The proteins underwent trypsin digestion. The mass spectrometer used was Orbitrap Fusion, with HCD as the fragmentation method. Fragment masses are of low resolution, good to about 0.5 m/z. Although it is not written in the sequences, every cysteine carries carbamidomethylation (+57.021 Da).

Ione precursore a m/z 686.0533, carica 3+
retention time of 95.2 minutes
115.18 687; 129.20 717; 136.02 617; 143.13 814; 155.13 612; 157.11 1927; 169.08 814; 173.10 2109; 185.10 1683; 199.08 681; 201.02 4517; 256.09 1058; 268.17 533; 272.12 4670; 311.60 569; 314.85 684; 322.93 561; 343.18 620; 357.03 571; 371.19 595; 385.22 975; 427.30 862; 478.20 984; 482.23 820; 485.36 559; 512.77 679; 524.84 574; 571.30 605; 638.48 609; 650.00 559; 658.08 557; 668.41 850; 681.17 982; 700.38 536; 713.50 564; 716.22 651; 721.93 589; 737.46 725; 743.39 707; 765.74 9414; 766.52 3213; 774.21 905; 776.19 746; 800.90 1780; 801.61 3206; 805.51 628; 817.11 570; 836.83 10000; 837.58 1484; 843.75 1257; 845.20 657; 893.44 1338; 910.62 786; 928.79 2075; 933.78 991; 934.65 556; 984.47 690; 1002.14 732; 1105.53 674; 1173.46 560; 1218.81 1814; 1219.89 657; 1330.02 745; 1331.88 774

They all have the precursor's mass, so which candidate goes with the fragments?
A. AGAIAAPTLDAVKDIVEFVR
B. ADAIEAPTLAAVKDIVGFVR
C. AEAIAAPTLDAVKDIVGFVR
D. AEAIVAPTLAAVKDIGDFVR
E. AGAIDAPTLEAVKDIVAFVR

The answer is C, AEAIAAPTLDAVKDIVGFVR. Matches (b and y ions) = 5 for A, 8 for B, 13 for C, 8 for D and 2 for E.

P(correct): 99%
Peak assignments: 157.11: y1-H2O, 173.10: a2, 201.02: b2, 256.09: y2-H2O, 272.12: b3, 385.22: b4, 478.20: y4, 512.77: b11^2+, 765.74: y14^2+, 800.90: y15^2+, 805.51: y7, 836.83: y16^2+, 893.44: y17^2+, 928.79: y18^2+, 933.78: y8, 934.65: y8 iso1, 1105.53: b12-H2O, 1218.81: y11, 1219.89: y11 iso1, 1331.88: y12